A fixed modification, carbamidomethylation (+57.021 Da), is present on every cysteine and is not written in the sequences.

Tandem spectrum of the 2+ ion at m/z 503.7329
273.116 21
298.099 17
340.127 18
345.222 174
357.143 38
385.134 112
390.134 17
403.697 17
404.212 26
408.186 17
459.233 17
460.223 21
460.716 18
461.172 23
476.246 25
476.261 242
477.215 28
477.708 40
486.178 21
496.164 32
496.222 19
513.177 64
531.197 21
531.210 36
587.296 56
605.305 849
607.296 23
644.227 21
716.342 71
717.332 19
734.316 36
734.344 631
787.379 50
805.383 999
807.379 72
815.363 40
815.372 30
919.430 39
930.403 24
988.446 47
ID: SNAEEMLGR (prob. 0.99)
PTMs: none; Theoretical neutral mass: 1005.4549 Da; Mass error: -3.7 ppm; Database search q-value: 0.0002; Measured neutral mass: 1005.451 Da; Residues whose order the peaks leave open: L7-R9
Peak assignments:
273.116: b3
345.222: y3
385.134: b4-NH3
390.134: EEM internal
459.233: y4-NH3
460.223: y8²⁺
476.261: y4
531.210: b5
587.296: y5-H2O
605.305: y5
644.227: b6-H2O
716.342: y6-H2O
717.332: y6-NH3
734.344: y6
787.379: y7-H2O
805.383: y7
919.430: y8

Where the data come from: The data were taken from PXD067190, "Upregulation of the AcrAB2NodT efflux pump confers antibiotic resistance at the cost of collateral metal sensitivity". The sample was prepared from Caulobacter vibrioides. Sample conditions: material: whole cells (total protein fraction). Peptides were generated by digestion with trypsin. The mass spectrometer was timsTOF Pro.